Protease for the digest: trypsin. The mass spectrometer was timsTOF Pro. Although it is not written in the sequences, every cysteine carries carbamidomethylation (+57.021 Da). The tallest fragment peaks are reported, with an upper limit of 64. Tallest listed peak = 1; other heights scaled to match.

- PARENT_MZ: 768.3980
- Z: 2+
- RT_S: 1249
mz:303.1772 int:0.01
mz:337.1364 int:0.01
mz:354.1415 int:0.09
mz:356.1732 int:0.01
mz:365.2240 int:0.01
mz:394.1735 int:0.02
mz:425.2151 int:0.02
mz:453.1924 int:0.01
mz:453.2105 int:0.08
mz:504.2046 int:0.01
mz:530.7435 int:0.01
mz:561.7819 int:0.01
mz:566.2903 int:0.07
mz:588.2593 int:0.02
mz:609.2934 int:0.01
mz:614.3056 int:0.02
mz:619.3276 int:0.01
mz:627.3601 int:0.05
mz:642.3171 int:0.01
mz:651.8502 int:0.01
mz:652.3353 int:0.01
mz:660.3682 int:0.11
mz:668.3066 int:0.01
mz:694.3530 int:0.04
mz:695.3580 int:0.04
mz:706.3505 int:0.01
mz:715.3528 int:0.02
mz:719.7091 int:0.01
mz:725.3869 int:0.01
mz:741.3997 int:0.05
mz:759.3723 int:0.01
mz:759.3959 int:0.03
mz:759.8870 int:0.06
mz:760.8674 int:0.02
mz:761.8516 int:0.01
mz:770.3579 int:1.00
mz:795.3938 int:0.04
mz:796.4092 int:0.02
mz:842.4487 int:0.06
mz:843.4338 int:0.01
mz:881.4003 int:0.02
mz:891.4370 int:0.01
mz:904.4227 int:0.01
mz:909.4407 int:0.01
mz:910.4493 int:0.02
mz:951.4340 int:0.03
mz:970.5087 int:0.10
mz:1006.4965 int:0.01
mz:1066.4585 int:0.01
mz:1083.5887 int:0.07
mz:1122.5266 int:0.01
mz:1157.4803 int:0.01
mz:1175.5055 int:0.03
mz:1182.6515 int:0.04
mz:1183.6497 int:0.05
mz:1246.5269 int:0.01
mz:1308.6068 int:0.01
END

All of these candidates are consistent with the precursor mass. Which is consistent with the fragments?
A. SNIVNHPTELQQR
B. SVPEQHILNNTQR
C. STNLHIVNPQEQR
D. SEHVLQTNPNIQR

It's D: SEHVLQTNPNIQR. b and y ion matches: 2 for A, 1 for B, 1 for C and 15 for D.

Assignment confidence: very high
Peaks accounted for:
303.1772: y2
354.1415: b3
425.2151: a4
453.2105: b4
566.2903: b5
627.3601: y5
651.8502: y11-NH3^2
660.3682: y11^2
694.3530: b6
741.3997: y6
759.3959: precursor-H2O^2
759.8870: precursor-NH3^2
795.3938: b7
842.4487: y7
891.4370: b8-H2O
909.4407: b8
970.5087: y8
1006.4965: b9
1083.5887: y9
1182.6515: y10
1183.6497: y10 iso1